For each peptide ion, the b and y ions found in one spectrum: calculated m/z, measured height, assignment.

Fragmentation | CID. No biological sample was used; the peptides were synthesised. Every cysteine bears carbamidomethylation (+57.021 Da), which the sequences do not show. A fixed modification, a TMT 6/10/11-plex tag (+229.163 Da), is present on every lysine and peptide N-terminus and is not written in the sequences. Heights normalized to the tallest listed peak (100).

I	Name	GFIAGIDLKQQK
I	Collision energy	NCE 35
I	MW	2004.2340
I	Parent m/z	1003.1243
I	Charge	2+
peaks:
287.192|3 (b(1)+)
376.276|11 (y(1)+)
434.260|30 (b(2)+)
504.334|8 (y(2)+)
547.344|34 (b(3)+)
609.385|5 (y(6)++)
618.381|25 (b(4)+)
632.393|14 (y(3)+)
665.927|3 (y(7)++)
675.403|27 (b(5)+)
687.431|5 (b(9)++)
694.437|11 (y(8)++)
729.956|12 (y(9)++)
751.461|7 (b(10)++)
786.498|8 (y(10)++)
788.487|18 (b(6)+)
815.490|17 (b(11)++)
860.032|12 (y(11)++)
903.514|100 (b(7)+)
989.651|12 (y(4)+)
1016.598|4 (b(8)+)
1102.735|98 (y(5)+)
1217.762|37 (y(6)+)
1330.846|7 (y(7)+)
1373.856|14 (b(9)+)
1387.867|36 (y(8)+)
1458.904|36 (y(9)+)
1501.914|8 (b(10)+)
1571.989|8 (y(10)+)
1629.973|9 (b(11)+)
1719.057|3 (y(11)+)

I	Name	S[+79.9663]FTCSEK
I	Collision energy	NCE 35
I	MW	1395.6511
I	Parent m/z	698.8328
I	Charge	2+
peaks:
376.276|81 (y(1)+)
397.169|46 (b(1)+)
427.218|1 (y(5)++)
500.752|4 (y(6)++)
505.318|30 (y(2)+)
544.237|7 (b(2)+)
592.350|50 (y(3)+)
645.285|8 (b(3)+)
752.381|59 (y(4)+)
805.315|12 (b(4)+)
853.429|58 (y(5)+)
892.347|3 (b(5)+)
1000.497|100 (y(6)+)
1021.390|18 (b(6)+)

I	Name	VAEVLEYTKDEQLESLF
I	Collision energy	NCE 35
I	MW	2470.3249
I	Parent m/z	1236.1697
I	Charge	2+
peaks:
400.276|4 (b(2)+)
529.318|10 (b(3)+)
608.329|1 (y(5)+)
628.387|12 (b(4)+)
736.388|3 (y(6)+)
741.471|13 (b(5)+)
746.445|4 (b(9)++)
803.958|38 (b(10)++)
865.430|2 (y(7)+)
865.938|2 (y(12)++)
868.480|20 (b(11)++)
870.513|21 (b(6)+)
932.509|59 (b(12)++)
980.457|7 (y(8)+)
989.051|43 (b(13)++)
1033.577|14 (b(7)+)
1036.536|3 (y(15)++)
1053.572|100 (b(14)++)
1072.054|4 (y(16)++)
1097.088|51 (b(15)++)
1134.624|8 (b(8)+)
1153.630|34 (b(16)++)
1337.715|10 (y(9)+)
1438.763|14 (y(10)+)
1491.882|7 (b(9)+)
1601.826|10 (y(11)+)
1606.909|11 (b(10)+)
1730.869|5 (y(12)+)
1735.952|8 (b(11)+)
1843.953|6 (y(13)+)
1864.010|4 (b(12)+)
1943.021|4 (y(14)+)

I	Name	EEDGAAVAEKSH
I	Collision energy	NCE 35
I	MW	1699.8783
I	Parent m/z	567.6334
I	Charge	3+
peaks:
243.109|12 (y(2)+)
300.687|6 (y(3)++)
359.213|4 (b(1)+)
365.208|6 (y(4)++)
400.727|33 (y(5)++)
450.261|16 (y(6)++)
485.780|10 (y(7)++)
488.255|12 (b(2)+)
521.298|4 (y(8)++)
549.809|31 (y(9)++)
600.367|16 (y(3)+)
603.282|31 (b(3)+)
607.322|4 (y(10)++)
660.304|8 (b(4)+)
671.844|2 (y(11)++)
729.409|100 (y(4)+)
731.341|33 (b(5)+)
773.412|82 (b(11)++)
800.446|33 (y(5)+)
802.378|65 (b(6)+)
899.515|6 (y(6)+)
901.446|18 (b(7)+)
972.484|6 (b(8)+)
1101.526|4 (b(9)+)